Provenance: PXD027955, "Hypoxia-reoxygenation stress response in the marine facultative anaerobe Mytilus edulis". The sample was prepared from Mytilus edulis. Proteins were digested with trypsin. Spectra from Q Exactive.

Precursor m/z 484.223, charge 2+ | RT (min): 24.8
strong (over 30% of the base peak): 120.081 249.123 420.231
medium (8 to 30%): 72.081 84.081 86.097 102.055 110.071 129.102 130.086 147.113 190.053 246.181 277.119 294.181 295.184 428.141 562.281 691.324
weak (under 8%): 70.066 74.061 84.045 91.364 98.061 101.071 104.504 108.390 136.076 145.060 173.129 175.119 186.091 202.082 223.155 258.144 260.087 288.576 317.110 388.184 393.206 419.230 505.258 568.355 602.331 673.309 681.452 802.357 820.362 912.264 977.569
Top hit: FEEGSGDVK - high
Mods: none | Formula: C41H62N10O17 | Calculated monoisotopic mass: 966.4294 Da | Intensity explained: 65% | Cleavages seen: 6 of 8 | Protein match: oxoglutarate dehydrogenase (succinyl-transferring) (MEDL_47223, A0A8S3TLU8) | Species: Mytilus edulis | Measured neutral mass: 966.431 Da | Order not fixed by the main ion series: S5-D7
Fragment matches: 72.081 -> V immonium | 84.045 -> E-H2O immonium | 84.081 -> K-NH3 immonium | 102.055 -> E immonium | 120.081 -> F immonium | 129.102 -> y1-H2O | 130.086 -> y1-NH3 | 145.060 -> int(GS) | 147.113 -> y1 | 202.082 -> int(GSG) | 246.181 -> y2 | 249.123 -> a2 | 260.087 -> int(SGD) | 277.119 -> b2 | 317.110 -> int(GSGD) | 505.258 -> y5 | 562.281 -> y6 | 673.309 -> y7-H2O | 691.324 -> y7 | 802.357 -> y8-H2O | 820.362 -> y8